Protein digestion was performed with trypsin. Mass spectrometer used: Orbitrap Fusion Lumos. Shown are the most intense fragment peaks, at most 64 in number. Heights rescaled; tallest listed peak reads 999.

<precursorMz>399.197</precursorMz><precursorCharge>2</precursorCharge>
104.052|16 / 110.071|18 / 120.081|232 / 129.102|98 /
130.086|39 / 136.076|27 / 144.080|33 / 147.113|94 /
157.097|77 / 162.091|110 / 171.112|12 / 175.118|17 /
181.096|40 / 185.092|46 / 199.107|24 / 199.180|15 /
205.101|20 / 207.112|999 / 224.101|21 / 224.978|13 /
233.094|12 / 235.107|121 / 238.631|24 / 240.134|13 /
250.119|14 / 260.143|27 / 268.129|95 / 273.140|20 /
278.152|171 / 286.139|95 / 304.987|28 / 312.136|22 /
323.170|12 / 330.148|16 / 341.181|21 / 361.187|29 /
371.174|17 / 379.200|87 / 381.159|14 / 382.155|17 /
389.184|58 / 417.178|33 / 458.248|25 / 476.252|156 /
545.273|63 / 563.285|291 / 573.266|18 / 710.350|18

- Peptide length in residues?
  Residue count: 7.

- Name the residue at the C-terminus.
  That is lysine (K).

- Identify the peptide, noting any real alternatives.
  SFSPTMK
Confidence in the match: confident, 99%

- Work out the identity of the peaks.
  104.052 imm(M), 120.081 imm(F), 129.102 y1-H2O, 130.086 y1-NH3, 147.113 y1, 157.097 SP-CO internal, 171.112 PT-CO internal, 181.096 PT-H2O internal, 185.092 SP internal, 199.107 PT internal, 205.101 TM-CO internal, 207.112 a2, 233.094 TM internal, 235.107 b2, 238.631 y4++, 260.143 y2-H2O, 268.129 SPT-H2O internal, 273.140 y5-H2O++, 278.152 y2, 286.139 SPT internal, 312.136 PTM-H2O internal, 330.148 PTM internal, 361.187 y3-H2O, 379.200 y3, 417.178 SPTM internal, 476.252 y4, 545.273 y5-H2O, 563.285 y5, 710.350 y6

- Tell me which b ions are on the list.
  b2.